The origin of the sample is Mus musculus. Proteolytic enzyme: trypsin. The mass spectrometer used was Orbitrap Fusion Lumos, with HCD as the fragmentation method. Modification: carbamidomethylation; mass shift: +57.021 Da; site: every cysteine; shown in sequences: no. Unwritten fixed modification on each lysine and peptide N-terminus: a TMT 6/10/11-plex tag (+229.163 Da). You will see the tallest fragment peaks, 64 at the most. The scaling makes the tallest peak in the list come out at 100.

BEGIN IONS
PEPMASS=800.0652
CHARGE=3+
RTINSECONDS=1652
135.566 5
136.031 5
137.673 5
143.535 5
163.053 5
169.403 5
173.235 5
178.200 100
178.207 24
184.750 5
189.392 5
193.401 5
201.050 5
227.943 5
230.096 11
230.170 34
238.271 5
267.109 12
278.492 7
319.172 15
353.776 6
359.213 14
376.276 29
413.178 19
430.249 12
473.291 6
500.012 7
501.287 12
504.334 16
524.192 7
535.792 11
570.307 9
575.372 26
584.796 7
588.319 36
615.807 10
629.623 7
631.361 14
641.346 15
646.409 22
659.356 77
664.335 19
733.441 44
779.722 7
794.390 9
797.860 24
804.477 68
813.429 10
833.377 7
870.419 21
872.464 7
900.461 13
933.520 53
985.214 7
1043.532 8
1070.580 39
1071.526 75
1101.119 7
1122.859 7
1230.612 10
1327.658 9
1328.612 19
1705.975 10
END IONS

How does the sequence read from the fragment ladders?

Given a precursor m/z of 800.0652 and a charge of 3+, the neutral mass equals 2397.174 Da.

Stepping through the y ions from the C-terminus, beginning from water plus a proton (19.018):
y1 376.276: +357.258 = K(+229.16)
y2 504.334: +128.058 = Q
y3 575.372: +71.038 = A
y4 646.409: +71.037 = A
y5 733.441: +87.032 = S
y6 804.477: +71.036 = A
y7 933.520: +129.043 = E
y8 1070.580: +137.060 = H
y9 1230.612: +160.032 = C(+57.02)
y10 1327.658: +97.046 = P
What is left from the last y ion to MH+: 1070.52 = unidentified residues

From the N-terminus, the b series, with one proton (1.007) as its origin:
b1 359.213: +358.206 = E with the terminal +229.16
b2 430.249: +71.036 = A
b3 501.287: +71.038 = A
b4 588.319: +87.032 = S
b5 659.356: +71.037 = A
b7 813.429: +154.073 = a mass that would fit G + P
b8 900.461: +87.032 = S
b10 1071.526: +171.065 = a mass that would fit G + N
b12 1328.612: +257.086 = a mass that would fit C(+57.02) + P, or E + Q

From these steps alone: EAASA<154.073>S<171.065>PCHEASAAQK.

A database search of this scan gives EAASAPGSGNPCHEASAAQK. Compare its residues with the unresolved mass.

154.073 Da is PG, whose residues add up to 154.074.
171.065 Da is GN, whose residues add up to 171.064.
Its calculated mass is 2397.175 Da, and the precursor gives 2397.174.

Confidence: very strong, 99%
Fragment matches: 230.170 [cleaved tag] | 267.109 [HE internal] | 359.213 [b1+] | 376.276 [y1+] | 413.178 [PGSGN internal] | 430.249 [b2+] | 473.291 [a3+] | 501.287 [b3+] | 504.334 [y2+] | 524.192 [PCHE internal] | 535.792 [y8++] | 570.307 [b4-H2O+] | 575.372 [y3+] | 588.319 [b4+] | 615.807 [y9++] | 631.361 [a5+] | 641.346 [b5-H2O+] | 646.409 [y4+] | 659.356 [b5+] | 664.335 [y10++] | 733.441 [y5+] | 794.390 [precursor-NH3+++] | 797.860 [b14++] | 804.477 [y6+] | 813.429 [b7+] | 833.377 [b15++] | 870.419 [y15++] | 872.464 [a8+] | 900.461 [b8+] | 933.520 [y7+] | 1043.532 [a10+] | 1070.580 [y8+] | 1071.526 [b10+] | 1230.612 [y9+] | 1327.658 [y10+] | 1328.612 [b12+]